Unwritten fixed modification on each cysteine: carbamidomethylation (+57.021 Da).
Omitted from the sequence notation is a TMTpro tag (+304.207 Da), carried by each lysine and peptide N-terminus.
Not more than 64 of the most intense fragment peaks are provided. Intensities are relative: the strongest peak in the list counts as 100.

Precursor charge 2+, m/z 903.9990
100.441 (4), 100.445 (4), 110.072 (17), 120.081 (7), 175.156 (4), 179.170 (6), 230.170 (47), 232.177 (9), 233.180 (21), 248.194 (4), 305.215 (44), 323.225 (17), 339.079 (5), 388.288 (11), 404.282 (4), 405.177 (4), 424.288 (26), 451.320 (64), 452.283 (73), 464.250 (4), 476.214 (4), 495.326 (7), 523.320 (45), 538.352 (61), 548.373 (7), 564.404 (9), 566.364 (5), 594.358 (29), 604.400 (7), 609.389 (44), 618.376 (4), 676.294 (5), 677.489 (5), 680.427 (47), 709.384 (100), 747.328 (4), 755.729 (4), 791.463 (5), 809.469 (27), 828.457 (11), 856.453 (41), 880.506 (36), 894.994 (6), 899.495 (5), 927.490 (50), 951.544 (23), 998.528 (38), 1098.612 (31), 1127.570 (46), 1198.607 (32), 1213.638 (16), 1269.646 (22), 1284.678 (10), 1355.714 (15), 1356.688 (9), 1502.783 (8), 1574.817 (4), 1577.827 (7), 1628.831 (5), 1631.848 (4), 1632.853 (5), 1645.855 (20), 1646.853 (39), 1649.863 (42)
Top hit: FAADFAAEAASK
Confidence in the match: firm, 99%
PTMs: only the fixed ones; Elemental formula: C70[13C]14H129N15[15N]4O24; Theoretical neutral mass: 1805.9809 Da; Error: +1.4 ppm; Share of listed intensity explained: 74%; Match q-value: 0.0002; Organism: Homo sapiens; Precursor neutral mass: 1805.983 Da; Order taken from the database: none
Fragment annotation: 451.320 y1, 538.352 y2, 609.389 y3, 680.427 y4, 809.469 y5, 880.506 y6, 951.544 y7, 1098.612 y8, 1213.638 y9, 1284.678 y10, 1355.714 y11, 452.283 b1, 523.320 b2, 594.358 b3, 709.384 b4, 856.453 b5, 927.490 b6, 998.528 b7, 1127.570 b8, 1198.607 b9, 1269.646 b10, 1356.688 b11, 791.463 y5-H2O, 424.288 a1, 495.326 a2, 566.364 a3, 828.457 a5, 899.495 a6, 894.994 prec-H2O^2, 405.177 internal AADF, 120.081 imm(F), 305.215 intact tag

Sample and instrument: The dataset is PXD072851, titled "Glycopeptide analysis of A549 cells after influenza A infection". Recorded for this sample: organism: Homo sapiens; influenza A virus; strain: A549; material: cells; fraction: F13. Protein digestion was performed with trypsin. Fragmentation type: HCD.